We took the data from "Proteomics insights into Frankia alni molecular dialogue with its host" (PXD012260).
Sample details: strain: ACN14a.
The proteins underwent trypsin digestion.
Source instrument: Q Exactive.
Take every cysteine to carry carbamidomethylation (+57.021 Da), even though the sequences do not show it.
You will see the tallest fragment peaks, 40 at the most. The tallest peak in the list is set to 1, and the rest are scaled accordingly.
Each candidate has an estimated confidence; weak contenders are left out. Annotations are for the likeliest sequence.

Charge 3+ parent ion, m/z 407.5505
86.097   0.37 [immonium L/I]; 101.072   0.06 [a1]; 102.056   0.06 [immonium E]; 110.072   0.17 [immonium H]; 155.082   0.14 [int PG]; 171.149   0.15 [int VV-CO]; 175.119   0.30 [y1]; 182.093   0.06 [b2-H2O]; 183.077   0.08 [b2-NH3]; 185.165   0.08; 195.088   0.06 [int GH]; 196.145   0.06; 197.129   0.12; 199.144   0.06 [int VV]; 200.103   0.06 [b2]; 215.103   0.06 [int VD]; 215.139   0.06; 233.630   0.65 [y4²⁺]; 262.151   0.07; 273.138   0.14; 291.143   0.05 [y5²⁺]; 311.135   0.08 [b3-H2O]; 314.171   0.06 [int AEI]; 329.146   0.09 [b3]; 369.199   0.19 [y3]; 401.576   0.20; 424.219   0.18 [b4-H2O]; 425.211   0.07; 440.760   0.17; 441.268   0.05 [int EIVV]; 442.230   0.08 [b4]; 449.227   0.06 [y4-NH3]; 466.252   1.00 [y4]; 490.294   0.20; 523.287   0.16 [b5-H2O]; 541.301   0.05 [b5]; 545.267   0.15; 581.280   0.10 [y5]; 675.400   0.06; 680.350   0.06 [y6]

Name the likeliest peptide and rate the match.
QAEIVVDPGHR 99%

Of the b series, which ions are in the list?
b2, b3, b4 and b5.

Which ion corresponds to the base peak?
m/z 466.252 is due to y4, that is, the last 4 residues (PGHR), charge 1+.

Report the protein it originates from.
Mycothiol acetyltransferase (mshD, Q0RS64), residues 95 to 105.